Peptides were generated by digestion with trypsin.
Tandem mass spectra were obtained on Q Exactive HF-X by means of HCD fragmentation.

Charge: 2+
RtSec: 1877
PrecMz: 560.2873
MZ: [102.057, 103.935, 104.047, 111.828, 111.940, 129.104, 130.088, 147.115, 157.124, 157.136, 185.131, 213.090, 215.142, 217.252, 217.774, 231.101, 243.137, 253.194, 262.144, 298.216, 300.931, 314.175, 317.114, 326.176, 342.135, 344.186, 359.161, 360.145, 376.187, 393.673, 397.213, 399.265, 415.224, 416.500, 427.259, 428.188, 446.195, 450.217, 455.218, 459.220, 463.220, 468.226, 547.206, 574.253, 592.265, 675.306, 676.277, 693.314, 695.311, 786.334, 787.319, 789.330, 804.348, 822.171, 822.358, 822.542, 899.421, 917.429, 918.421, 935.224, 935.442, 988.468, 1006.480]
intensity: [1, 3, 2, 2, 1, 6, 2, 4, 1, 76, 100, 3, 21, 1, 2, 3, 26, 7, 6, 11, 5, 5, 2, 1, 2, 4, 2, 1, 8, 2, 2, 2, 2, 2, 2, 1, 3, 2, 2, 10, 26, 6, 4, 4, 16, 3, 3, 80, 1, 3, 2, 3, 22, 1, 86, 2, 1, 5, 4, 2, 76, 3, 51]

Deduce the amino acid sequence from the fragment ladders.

Taking the precursor at m/z 560.2873 with its charge of 2+, we get a neutral mass of 1118.560 Da.

With water plus a proton (19.018) as the starting point, the y ladder from the C-terminus reads:
y1 147.115: +128.097 = K
y2 262.144: +115.029 = D
y3 376.187: +114.043 = N
y4 463.220: +87.033 = S
y5 592.265: +129.045 = E
y6 693.314: +101.049 = T
y7 822.358: +129.044 = E
y8 935.442: +113.084 = L/I
y9 1006.480: +71.038 = A
The last y ion falls 113.09 short of MH+, which corresponds to L/I

b ions: N-terminus first, starting mass one proton (1.007):
b2 185.131: +184.124 = a gap, perhaps A + L/I
b3 298.216: +113.085 = L/I
b4 427.259: +129.043 = E

IAIETESNDK matches; calculated mass 1118.546 Da. Caveat: nothing in these steps tells L from I.

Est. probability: 0.99
Fragment assignments:
  147.115 y1
  262.144 y2
  376.187 y3
  463.220 y4
  592.265 y5
  693.314 y6
  822.358 y7
  935.442 y8
  468.226 y8++
  1006.480 y9
  185.131 b2
  298.216 b3
  427.259 b4
  129.104 y1-H2O
  130.088 y1-NH3
  359.161 y3-NH3
  446.195 y4-NH3
  574.253 y5-H2O
  675.306 y6-H2O
  804.348 y7-H2O
  917.429 y8-H2O
  918.421 y8-NH3
  459.220 y8-H2O++
  988.468 y9-H2O
  157.136 a2
  399.265 a4
  213.090 ET-H2O internal
  215.142 IE-CO internal
  231.101 ET internal
  243.137 IE internal
  314.175 AIE internal
  317.114 SND internal
  326.176 IET-H2O internal
  342.135 ETE-H2O internal
  344.186 IET internal
  360.145 ETE internal
  415.224 AIET internal
  102.057 immonium E